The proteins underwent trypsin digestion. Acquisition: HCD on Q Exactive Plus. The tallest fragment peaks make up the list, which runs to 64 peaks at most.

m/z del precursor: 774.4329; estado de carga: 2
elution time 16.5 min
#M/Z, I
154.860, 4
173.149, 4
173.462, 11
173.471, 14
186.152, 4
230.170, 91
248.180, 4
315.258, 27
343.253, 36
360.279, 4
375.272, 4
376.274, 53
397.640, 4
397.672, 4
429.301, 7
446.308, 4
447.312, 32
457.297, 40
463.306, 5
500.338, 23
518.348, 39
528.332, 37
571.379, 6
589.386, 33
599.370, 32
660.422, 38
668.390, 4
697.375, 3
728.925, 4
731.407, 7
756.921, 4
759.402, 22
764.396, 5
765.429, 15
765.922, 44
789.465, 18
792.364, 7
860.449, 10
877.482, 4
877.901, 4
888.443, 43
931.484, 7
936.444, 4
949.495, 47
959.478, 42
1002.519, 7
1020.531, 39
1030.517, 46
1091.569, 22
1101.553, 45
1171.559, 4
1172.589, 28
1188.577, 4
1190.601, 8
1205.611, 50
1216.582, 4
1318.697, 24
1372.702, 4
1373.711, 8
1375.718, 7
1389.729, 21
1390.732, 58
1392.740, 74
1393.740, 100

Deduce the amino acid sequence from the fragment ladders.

Precursor (2+) at m/z 774.4329: neutral mass 1546.851 Da.

y series, C-terminal residue first, counted from water plus a proton (19.018):
y1 376.274: +357.256 = K(+229.16)
y2 447.312: +71.038 = A
y3 518.348: +71.036 = A
y4 589.386: +71.038 = A
y5 660.422: +71.036 = A
y6 789.465: +129.043 = E
y7 949.495: +160.030 = C(+57.02)
y8 1020.531: +71.036 = A
y9 1091.569: +71.038 = A
y10 1205.611: +114.042 = N
From the final y ion to the whole peptide (MH+): 342.25 = L/I with the terminal +229.16

b series | from N-terminus | start H+ (1.007):
b1 343.253: +342.246 = L/I with the terminal +229.16
b2 457.297: +114.044 = N
b3 528.332: +71.035 = A
b4 599.370: +71.038 = A
b5 759.402: +160.032 = C(+57.02)
b6 888.443: +129.041 = E
b7 959.478: +71.035 = A
b8 1030.517: +71.039 = A
b9 1101.553: +71.036 = A
b10 1172.589: +71.036 = A
Final b -> MH+ less water: 357.26 = K(+229.16)

The peptide comes out as [TMT6plex]-LNAAC[Carbamidomethyl]EAAAAK[TMT6plex], calculated mass 1546.854 Da. These steps cannot tell L from I.

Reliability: 99%
Identified fragments: tag ion (230.17); a1 (315.26); b1 (343.25); y1 (376.27); a2 (429.30); y2 (447.31); b2 (457.30); a3 (500.34); y3 (518.35); b3 (528.33); y4-H2O (571.38); y4 (589.39); b4 (599.37); y5 (660.42); a5 (731.41); b5 (759.40); prec-H2O 2+ (765.43); prec-NH3 2+ (765.92); y6 (789.47); a6 (860.45); b6 (888.44); y7-H2O (931.48); y7 (949.50); b7 (959.48); y8-H2O (1002.52); y8 (1020.53); b8 (1030.52); y9 (1091.57); b9 (1101.55); b10 (1172.59); y10-NH3 (1188.58); y10 (1205.61)